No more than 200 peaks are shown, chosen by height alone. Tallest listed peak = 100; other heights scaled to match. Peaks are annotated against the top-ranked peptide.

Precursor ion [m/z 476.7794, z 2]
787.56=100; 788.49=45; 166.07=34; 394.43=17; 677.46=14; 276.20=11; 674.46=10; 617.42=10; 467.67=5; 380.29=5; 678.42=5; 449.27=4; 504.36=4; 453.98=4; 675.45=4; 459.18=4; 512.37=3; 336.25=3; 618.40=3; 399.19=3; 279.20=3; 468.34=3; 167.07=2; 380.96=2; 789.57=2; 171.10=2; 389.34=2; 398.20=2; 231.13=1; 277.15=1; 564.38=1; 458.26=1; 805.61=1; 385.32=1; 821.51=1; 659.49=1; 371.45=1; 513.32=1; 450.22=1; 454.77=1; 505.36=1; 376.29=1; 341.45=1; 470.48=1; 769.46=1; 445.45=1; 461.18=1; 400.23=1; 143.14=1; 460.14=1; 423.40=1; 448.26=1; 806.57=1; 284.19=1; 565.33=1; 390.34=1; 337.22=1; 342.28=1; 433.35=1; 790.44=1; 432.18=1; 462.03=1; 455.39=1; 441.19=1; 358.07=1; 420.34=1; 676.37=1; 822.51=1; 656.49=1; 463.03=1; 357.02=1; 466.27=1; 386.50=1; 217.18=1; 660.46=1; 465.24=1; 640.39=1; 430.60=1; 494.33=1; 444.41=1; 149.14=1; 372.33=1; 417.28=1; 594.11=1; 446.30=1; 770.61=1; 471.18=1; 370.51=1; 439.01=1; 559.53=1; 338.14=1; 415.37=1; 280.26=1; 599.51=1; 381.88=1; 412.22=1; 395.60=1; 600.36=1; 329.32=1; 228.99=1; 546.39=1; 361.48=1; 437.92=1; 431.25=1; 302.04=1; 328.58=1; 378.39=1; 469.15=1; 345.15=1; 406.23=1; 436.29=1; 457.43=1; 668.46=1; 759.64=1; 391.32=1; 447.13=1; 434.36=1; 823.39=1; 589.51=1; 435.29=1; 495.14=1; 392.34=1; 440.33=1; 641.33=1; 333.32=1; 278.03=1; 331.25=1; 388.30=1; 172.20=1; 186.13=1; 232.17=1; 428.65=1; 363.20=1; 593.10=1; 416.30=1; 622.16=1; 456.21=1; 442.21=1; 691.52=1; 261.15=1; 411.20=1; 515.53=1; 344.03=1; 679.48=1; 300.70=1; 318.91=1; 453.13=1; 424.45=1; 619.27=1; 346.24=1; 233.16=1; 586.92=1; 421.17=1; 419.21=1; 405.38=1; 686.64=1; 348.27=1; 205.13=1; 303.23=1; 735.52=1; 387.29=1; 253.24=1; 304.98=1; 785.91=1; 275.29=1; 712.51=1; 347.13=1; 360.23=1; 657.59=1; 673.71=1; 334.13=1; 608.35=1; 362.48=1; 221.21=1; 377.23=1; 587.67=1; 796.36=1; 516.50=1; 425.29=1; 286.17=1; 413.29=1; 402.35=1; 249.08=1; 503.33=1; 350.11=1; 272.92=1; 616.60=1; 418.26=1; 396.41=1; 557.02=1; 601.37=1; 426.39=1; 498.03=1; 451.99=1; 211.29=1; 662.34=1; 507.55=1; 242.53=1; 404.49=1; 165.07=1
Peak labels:
mz,ion
166.07,y1 +F
279.20,y2 +I
336.25,y3 +G
449.27,y4 +L
677.46,y6 +ID
276.20,b2 +FK
504.36,b4 +ID
617.42,b5 +L
674.46,b6 +G
787.56,b7 +I
394.43,b7 2+ or y7-H2O 2+
450.22,y4 isotope
505.36,b4 isotope
618.40,b5 isotope
675.45,b6 isotope
678.42,y6 isotope
788.49,b7 isotope
Leading candidate: FKIDLGIF (prob. 0.99)
Modifications: none
Molecular formula: C48H73N9O11
Calculated monoisotopic mass: 951.5430 Da
Share of listed intensity explained: 74%
Bond coverage: 5 of 7
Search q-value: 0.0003
Order not fixed by the main ion series: F1-K2, I3-D4

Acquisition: Conditions of this sample: run type: standard; material: synthetic tryptic peptide pool. Note that the data were acquired on Orbitrap Fusion ETD with CID fragmentation. Expect fragment mass errors of up to 0.5 m/z. Source: synthetic peptides.